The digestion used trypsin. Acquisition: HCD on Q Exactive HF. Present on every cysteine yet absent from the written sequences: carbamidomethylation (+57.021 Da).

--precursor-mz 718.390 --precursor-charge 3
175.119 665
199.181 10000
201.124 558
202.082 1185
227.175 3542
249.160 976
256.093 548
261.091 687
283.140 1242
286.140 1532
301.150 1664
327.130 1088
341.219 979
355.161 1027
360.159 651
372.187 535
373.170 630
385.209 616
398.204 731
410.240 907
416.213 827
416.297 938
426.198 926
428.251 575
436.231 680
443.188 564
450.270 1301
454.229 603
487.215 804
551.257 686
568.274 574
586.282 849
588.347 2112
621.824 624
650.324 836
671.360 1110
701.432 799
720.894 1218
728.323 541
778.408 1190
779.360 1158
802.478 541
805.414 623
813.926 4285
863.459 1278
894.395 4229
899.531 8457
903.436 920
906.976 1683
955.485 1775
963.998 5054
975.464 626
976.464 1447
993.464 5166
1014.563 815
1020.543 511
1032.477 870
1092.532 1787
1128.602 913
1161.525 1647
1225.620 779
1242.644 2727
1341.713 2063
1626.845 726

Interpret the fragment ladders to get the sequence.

Precursor m/z 718.390, charge 3+, neutral mass 2152.148 Da.

The y series goes from the C-terminus, and its starting value is water plus a proton (19.018):
y ion 416.297: +397.279 = residues not identified by this step
y ion 588.347: +172.050 = a gap, perhaps D + G
y ion 701.432: +113.085 = L/I
y ion 802.478: +101.046 = T
y ion 899.531: +97.053 = P
y ion 1014.563: +115.032 = D
y ion 1128.602: +114.039 = N
y ion 1242.644: +114.042 = N
y ion 1341.713: +99.069 = V
y ion 1626.845: +285.132 = a gap, perhaps E + R, or V + W
Beyond the last y ion, up to the whole peptide (MH+): 526.31 = residues not identified by this step

The b-ion series, read from the N-terminus, with a start of 1.007 (one proton):
b2 227.175: +226.168 = a gap consistent with L/I + L/I
b3 341.219: +114.044 = N
b4 428.251: +87.032 = S

The complement of y 1626.845 lies 99.07 from b 428.251: V

That gives {226.168}NSV{285.132}VNNDPTL{172.050}{397.279}; these steps do not settle the rest. Each L may be isoleucine.

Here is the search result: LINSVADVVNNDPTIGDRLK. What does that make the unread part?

226.168 = LI (calculated 226.168)
285.132 = ADV (calculated 285.132)
172.050 = GD (calculated 172.048)
397.279 = RLK (calculated 397.280)
The peptide's calculated mass is 2152.149 Da.

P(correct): 99%
Assigned peaks:
199.181: a2
899.531: y8
963.998: y18++
813.926: y15++
227.175: b2
1242.644: y11
588.347: y5
1341.713: y12
955.485: y18-NH3++
906.976: y17++
301.150: internal-NSV
286.140: internal-VAD
450.270: y8++
863.459: y16++
283.140: internal-NSV-H2O
720.894: y13++
778.408: y14++
202.082: internal-NS
671.360: y12++
327.130: internal-NDP
341.219: b3
416.297: y3
1128.602: y10
410.240: b4-H2O
1014.563: y9
701.432: y6
1225.620: y11-NH3
1626.845: y15
373.170: internal-SVAD
621.824: y11++
805.414: y15-NH3++
385.209: internal-VADV
428.251: b4
443.188: internal-VNND
802.478: y7
372.187: internal-NSVA
1020.543: y19++